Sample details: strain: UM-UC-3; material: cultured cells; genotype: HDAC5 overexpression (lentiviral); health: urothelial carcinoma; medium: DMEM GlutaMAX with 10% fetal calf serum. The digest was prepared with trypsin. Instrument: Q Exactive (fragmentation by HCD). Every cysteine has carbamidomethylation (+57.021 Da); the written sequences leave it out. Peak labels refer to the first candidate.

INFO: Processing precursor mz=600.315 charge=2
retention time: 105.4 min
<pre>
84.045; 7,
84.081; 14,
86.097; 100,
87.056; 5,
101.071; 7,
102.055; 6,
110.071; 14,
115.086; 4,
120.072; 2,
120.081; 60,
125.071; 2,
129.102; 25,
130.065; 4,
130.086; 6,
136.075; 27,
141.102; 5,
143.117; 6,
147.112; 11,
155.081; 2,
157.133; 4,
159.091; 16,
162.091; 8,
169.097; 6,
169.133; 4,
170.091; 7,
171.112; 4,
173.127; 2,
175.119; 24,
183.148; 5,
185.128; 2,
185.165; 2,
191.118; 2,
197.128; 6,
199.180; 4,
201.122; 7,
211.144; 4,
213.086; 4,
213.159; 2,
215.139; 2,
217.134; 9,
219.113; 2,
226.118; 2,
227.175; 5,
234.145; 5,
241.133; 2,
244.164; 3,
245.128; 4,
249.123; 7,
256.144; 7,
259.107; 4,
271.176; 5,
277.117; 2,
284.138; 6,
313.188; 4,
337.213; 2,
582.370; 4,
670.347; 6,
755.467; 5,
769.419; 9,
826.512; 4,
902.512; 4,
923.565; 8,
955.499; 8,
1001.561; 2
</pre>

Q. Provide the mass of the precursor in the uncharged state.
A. 1198.615 Da, found by subtracting 1.00728 from the m/z and multiplying the difference by 2.

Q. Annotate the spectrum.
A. {"y1": 147.112, "y2": 234.145, "y6": 670.347, "y7": 769.419, "y8": 955.499, "b2": 245.128, "y1-18": 129.102, "y1-17": 130.086, "a2": 217.134, "Imm-K-17": 84.081, "Imm-F": 120.081, "Imm-W": 159.091}

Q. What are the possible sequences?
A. FPWVAFFASK (very high, 99%)

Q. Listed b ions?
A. b2.